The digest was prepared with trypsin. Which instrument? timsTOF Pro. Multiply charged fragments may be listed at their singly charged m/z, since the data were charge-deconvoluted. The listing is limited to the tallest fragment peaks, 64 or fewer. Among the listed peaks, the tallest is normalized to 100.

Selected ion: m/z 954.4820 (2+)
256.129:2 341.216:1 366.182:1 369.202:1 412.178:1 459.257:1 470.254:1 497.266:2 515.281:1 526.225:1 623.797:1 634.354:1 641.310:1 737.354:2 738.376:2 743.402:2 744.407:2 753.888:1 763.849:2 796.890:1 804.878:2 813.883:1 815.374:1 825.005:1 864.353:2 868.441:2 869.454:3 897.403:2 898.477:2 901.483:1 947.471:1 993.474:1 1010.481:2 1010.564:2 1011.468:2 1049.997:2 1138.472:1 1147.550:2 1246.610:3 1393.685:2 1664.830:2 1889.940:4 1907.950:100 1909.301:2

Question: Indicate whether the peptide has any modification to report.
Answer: Yes. Mods: carbamidomethylation on C11.

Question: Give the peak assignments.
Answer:
mz,ion
737.354,y7
897.403,y8
1010.481,y9
1147.550,y10
1246.610,y11
623.797,y11 2+
1393.685,y12
753.888,y13 2+
1664.830,y15
868.441,y16 2+
515.281,b6
898.477,b9
993.474,y9-NH3
497.266,b6-H2O
743.402,b8-H2O
1907.950,prec

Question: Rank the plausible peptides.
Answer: {"TAAGTLFVHLC(+57.02)SESSTVK": "very strong"}

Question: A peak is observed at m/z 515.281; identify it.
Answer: m/z 515.281 = b6; the first 6 residues (TAAGTL), charge 1+.

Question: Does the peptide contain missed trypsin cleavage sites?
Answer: It has none.

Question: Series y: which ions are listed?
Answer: y7, y8, y9, y10, y11, y12, y13, y15 and y16.

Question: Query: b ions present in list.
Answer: b6 and b9.